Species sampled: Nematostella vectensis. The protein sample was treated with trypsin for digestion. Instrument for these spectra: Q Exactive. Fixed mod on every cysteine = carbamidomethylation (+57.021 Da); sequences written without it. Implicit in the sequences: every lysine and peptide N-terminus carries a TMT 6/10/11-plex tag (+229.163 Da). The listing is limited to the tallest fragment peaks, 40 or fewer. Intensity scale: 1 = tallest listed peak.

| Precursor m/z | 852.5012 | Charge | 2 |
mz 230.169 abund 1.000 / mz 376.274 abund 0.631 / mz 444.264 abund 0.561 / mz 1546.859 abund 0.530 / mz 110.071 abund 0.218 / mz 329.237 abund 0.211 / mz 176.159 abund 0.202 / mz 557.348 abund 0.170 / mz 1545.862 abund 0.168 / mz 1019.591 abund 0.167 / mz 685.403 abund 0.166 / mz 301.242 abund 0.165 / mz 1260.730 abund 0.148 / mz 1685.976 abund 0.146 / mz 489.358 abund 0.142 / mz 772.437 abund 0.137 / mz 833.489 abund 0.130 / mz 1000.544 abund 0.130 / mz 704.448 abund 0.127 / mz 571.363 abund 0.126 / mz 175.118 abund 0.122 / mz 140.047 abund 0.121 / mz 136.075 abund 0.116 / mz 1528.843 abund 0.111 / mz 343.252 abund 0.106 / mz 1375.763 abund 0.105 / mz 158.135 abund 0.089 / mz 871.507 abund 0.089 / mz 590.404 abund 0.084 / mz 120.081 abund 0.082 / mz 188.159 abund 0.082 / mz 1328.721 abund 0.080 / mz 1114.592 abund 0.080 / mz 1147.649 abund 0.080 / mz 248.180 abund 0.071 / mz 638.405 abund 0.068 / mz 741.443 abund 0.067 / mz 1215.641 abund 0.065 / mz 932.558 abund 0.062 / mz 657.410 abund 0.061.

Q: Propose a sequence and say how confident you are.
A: VDLQSVENTLK (prob. 99%)

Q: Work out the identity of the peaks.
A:
cleaved tag: 230.169
a1: 301.242
b1: 329.237
y1: 376.274
b2: 444.264
y2: 489.358
b3: 557.348
y3: 590.404
a4: 657.410
b4: 685.403
y4: 704.448
b5: 772.437
y5: 833.489
b6: 871.507
y6: 932.558
b7: 1000.544
y7: 1019.591
b8: 1114.592
y8: 1147.649
b9: 1215.641
y9: 1260.730
b10: 1328.721
y10: 1375.763

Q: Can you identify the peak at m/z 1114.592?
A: m/z 1114.592, ion b8, the first 8 residues (VDLQSVEN), charge 1+.

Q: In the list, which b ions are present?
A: b1, b2, b3, b4, b5, b6, b7, b8, b9 and b10.